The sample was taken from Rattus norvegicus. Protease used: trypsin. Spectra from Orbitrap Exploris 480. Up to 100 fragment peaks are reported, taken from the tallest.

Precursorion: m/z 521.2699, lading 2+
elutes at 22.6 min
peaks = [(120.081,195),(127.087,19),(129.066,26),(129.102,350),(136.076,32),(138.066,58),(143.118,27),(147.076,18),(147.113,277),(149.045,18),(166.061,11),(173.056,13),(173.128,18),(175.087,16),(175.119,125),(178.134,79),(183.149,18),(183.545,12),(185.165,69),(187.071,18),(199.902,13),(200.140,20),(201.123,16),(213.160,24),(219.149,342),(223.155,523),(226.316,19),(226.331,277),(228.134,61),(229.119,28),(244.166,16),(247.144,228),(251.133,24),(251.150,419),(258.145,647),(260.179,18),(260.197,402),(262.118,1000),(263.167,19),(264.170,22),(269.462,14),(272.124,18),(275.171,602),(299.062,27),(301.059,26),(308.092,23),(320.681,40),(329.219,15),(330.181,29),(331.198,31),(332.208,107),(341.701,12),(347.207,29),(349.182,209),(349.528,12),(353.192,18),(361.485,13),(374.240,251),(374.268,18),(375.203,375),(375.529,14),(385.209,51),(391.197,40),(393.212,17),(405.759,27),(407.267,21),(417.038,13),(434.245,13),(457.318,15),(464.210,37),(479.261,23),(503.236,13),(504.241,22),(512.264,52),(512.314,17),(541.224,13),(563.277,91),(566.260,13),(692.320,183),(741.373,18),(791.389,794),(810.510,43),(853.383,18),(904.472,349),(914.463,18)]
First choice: HLVEVDSSR, 99%
Chemical formula: C43H72N14O16 | Precursor mass error: +0.2 ppm | Matched intensity: 31% | Backbone bonds with an ion: 7 of 8 | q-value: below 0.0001 | Species: Rattus norvegicus | Order taken from the database: none
Matched peaks: 175.12 is y(1) +R; 349.18 is y(3) +SS; 464.21 is y(4) +D; 563.28 is y(5) +V; 692.32 is y(6) +E; 791.39 is y(7) +V; 904.47 is y(8) +L; 251.15 is b(2) +HL; 479.26 is b(4) +VE; 332.21 is b(3)-H2O; 223.16 is a(2); 512.26 is p-H2O++